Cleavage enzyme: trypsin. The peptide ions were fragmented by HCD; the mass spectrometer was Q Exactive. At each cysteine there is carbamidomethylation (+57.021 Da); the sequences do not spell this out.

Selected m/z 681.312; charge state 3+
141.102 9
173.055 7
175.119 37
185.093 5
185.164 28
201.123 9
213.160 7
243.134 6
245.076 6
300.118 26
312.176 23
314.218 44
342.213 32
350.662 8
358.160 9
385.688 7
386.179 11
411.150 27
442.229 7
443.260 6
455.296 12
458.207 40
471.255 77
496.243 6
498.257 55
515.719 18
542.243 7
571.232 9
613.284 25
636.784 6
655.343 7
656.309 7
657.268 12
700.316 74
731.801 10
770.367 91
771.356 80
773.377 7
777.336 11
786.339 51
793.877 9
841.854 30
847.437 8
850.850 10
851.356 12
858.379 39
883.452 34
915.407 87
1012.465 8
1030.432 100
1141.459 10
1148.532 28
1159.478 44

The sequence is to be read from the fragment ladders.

The precursor sits at m/z 681.312 with charge 3+, so the neutral mass is 2040.914 Da.

For the y series, read from the C-terminus and start from water plus a proton (19.018):
y1 175.119: +156.101 = R
y2 312.176: +137.057 = H
y3 498.257: +186.081 = W
y4 613.284: +115.027 = D
y5 700.316: +87.032 = S
y6 771.356: +71.040 = A
y7 858.379: +87.023 = S
y8 915.407: +57.028 = G
y9 1030.432: +115.025 = D
y10 1159.478: +129.046 = E
Between the last y ion and the whole peptide (MH+): 882.44 = an open gap

b ladder, starting at 1.007 for a proton, read from the N-terminus:
b ion 342.213: +341.206 = an open gap
b ion 471.255: +129.042 = E
b ion 655.343: +184.088 = maybe P + S; order not shown
b ion 770.367: +115.024 = D
b ion 883.452: +113.085 = L/I

Putting the steps together: <341.206>E<184.088>DLEDGSASDWHR. This is not a full sequence. Any L could be I.

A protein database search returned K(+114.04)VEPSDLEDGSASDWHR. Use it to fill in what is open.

341.206 Da is K(+114.04)V, whose residues add up to 341.206.
184.088 Da is PS, whose residues add up to 184.085.
Calculated mass 2040.914 Da; observed 2040.914 Da.

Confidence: 99%
Peak annotations: int(DG) 173.055; y1 175.119; int(PS) 185.093; int(LE) 243.134; int(ED) 245.076; int(PSD) 300.118; y2 312.176; a2 314.218; b2 342.213; y5(2+) 350.662; int(DLE) 358.160; b6(2+) 385.688; y6(2+) 386.179; b7(2+) 442.229; a3 443.260; y8(2+) 458.207; b3 471.255; y3 498.257; y9(2+) 515.719; int(PSDLE) 542.243; y10-H2O(2+) 571.232; y4 613.284; y11(2+) 636.784; b5 655.343; int(PSDLED) 657.268; y5 700.316; b6 770.367; y6 771.356; y14-H2O(2+) 777.336; y14(2+) 786.339; y15-H2O(2+) 841.854; y7 858.379; b7 883.452; y8 915.407; y9 1030.432; y10-H2O 1141.459; y10 1159.478